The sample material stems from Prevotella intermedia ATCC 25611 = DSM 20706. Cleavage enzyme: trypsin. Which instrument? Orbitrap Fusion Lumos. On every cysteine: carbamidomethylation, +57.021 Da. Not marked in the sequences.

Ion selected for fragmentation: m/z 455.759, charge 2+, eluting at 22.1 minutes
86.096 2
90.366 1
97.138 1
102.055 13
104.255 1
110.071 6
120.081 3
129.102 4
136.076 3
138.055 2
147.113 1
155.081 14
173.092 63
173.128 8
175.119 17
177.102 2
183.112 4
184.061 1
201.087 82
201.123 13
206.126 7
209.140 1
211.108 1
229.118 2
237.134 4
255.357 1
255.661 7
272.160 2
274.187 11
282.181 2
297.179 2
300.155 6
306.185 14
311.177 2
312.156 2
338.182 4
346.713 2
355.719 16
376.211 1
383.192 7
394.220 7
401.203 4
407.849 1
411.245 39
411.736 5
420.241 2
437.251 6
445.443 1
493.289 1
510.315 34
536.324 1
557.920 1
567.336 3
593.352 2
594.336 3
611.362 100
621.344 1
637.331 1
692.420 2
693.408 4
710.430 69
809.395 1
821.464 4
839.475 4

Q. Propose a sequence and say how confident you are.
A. AEVTVHVR, probability 99%

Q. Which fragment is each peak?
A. 102.055 imm. E; 110.071 imm. H; 173.092 a2; 173.128 VT-CO internal; 175.119 y1; 183.112 VT-H2O internal; 201.087 b2; 201.123 VT internal; 209.140 VH-CO internal; 211.108 EV-H2O internal; 229.118 EV internal; 237.134 VH internal; 255.661 y4^2+; 272.160 a3; 274.187 y2; 297.179 y5-H2O^2+; 300.155 b3; 306.185 y5^2+; 338.182 TVH internal; 346.713 y6-H2O^2+; 355.719 y6^2+; 383.192 b4-H2O; 394.220 y3-NH3; 401.203 b4; 411.245 y3; 420.241 y7^2+; 437.251 VTVH internal; 493.289 y4-NH3; 510.315 y4; 593.352 y5-H2O; 594.336 y5-NH3; 611.362 y5; 637.331 b6; 692.420 y6-H2O; 693.408 y6-NH3; 710.430 y6; 821.464 y7-H2O; 839.475 y7

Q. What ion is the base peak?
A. m/z 611.362, ion y5, the last 5 residues (TVHVR), charge 1+.

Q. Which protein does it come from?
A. Adhesin (CUB97_09150, A0A2M8MB51), residues 581 to 588 (other genes whose proteins hold it: 13).

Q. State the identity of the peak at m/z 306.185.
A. Peak m/z 306.185 -> y5^2+: the last 5 residues (TVHVR), charge 2+.

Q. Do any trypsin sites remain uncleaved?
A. Missed cleavages: none.